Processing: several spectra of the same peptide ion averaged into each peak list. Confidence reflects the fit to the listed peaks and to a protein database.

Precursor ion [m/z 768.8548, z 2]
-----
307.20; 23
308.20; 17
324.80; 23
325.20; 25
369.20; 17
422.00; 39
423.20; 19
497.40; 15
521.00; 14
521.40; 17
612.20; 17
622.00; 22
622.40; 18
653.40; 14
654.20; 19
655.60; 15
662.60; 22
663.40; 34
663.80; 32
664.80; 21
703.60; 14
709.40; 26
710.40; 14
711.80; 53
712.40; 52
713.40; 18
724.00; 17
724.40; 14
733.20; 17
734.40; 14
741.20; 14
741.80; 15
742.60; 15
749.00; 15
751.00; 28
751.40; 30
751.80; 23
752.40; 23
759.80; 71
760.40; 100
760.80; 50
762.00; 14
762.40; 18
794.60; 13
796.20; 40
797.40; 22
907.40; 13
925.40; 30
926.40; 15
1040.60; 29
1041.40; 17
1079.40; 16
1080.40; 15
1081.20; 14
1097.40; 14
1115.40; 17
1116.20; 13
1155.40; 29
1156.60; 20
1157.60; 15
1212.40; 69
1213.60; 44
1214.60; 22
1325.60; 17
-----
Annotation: 759.80 is parent-H2O^2+, 1212.40 is y12, 711.80 is y14^2+, 1213.60 is y12 iso1, 796.20 is y8, 422.00 is y4, 663.40 is y13^2+, 925.40 is y9, 1155.40 is y11, 1040.60 is y10, 709.40 is y7, 325.20 is b3, 307.20 is b3-H2O, 622.00 is y6, 1156.60 is y11 iso1, 1325.60 is y13, 1041.40 is y10 iso1, 521.40 is y5, 612.20 is b6, 1115.40 is b11, 926.40 is y9 iso1, 1097.40 is b11-H2O, 710.40 is y7 iso1, 741.20 is b7
Shortlist:
1) NPLGDDESSTVSTSK | 99%
PTMs: none | Chemical formula: C61H101N17O29 | Theoretical neutral mass: 1535.6951 Da | Matched intensity: 45% | Cleavages seen: 11 of 14 | Residues whose order the peaks leave open: S12-K15

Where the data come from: Biological source: Danio rerio. Fragmentation type: CID. Fragment masses are of low resolution, good to about 0.5 m/z.